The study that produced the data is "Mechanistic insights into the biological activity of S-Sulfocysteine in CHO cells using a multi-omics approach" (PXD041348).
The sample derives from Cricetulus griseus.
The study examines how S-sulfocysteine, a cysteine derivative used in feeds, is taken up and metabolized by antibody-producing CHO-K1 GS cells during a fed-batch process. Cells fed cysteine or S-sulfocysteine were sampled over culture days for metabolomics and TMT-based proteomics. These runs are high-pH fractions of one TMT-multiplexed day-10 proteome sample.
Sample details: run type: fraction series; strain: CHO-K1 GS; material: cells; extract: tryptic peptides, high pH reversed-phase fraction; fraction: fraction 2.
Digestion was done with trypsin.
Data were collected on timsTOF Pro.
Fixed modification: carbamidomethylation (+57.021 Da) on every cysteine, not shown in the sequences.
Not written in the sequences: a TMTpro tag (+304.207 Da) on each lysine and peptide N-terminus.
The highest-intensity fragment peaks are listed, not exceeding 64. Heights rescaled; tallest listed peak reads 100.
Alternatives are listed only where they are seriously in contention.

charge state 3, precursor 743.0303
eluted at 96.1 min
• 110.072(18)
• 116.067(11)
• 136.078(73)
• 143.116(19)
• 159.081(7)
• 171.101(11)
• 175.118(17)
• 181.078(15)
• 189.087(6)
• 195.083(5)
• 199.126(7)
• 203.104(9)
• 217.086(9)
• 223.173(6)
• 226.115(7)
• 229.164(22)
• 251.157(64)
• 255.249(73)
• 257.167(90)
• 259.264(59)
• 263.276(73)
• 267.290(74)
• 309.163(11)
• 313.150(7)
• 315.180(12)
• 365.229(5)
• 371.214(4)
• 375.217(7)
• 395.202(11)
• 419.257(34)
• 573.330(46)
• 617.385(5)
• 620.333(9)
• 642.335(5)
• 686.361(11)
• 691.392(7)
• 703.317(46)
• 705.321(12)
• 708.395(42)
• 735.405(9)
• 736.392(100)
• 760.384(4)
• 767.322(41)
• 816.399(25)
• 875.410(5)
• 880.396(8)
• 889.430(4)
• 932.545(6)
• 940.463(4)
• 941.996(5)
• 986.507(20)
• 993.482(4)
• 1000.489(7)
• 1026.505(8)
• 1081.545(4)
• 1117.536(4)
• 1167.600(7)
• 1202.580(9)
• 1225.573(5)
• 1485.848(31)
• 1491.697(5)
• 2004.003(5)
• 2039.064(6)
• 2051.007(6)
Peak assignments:
mz,ion
175.118,y1 +R
767.322,y6
880.396,y7 +L
993.482,y8 +L
1491.697,y13
419.257,b1 +N
573.330,b3 +PG
736.392,b4 +Y
703.317,y6-64
816.399,y7-64
986.507,y9-64
1202.580,y11-64
708.395,a4
313.150,PQS internal
136.078,imm Y
Proposed peptides:
1. NPGYPQSEGLLGECM[Oxidation]VR - 0.90
Modifications: oxidation on M15 | Theoretical neutral mass: 2226.0734 Da | Mass error: -1.9 ppm | Share of listed intensity explained: 37% | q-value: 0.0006 | Precursor neutral mass: 2226.069 Da